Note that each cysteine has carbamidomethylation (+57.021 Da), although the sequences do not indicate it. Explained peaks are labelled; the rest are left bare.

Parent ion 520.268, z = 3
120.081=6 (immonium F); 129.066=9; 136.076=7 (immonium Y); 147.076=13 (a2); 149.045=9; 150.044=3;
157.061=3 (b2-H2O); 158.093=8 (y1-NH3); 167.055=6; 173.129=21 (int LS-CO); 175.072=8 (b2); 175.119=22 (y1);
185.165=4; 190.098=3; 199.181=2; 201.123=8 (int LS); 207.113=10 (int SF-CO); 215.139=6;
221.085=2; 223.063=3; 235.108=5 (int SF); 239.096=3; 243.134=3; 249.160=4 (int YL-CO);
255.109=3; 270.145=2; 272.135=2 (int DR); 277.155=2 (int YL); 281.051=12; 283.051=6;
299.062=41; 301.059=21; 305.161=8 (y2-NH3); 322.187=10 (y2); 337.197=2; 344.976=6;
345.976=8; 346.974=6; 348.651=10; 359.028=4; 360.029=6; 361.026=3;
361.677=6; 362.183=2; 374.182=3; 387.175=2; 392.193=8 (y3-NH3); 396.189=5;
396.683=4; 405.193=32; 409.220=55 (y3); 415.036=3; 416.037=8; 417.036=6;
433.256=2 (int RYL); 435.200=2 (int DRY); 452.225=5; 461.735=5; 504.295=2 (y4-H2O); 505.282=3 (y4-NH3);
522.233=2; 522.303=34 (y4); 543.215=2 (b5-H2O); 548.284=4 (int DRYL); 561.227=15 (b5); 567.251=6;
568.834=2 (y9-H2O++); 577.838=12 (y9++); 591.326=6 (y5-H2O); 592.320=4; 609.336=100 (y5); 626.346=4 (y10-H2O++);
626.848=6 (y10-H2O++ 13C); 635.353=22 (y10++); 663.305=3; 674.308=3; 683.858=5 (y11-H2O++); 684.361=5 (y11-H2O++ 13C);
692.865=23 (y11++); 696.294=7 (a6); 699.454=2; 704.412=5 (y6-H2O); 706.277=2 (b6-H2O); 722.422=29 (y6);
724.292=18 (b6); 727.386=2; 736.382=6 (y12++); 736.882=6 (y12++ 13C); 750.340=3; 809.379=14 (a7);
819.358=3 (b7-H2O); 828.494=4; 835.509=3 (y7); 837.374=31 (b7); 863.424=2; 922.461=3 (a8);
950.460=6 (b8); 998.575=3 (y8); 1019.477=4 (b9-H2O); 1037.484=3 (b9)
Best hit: SSDDRYLLSLSFR 99%
Modifications: none; Chemical formula: C68H107N19O23; Bonds covered: 12 of 12; Source protein: Suppressor of cytokine signaling 6 (SOCS6, O14544); Residues: 411-423; Organism: Homo sapiens; Order taken from the database: none

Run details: Derived from Homo sapiens. Fragmentation was done with HCD.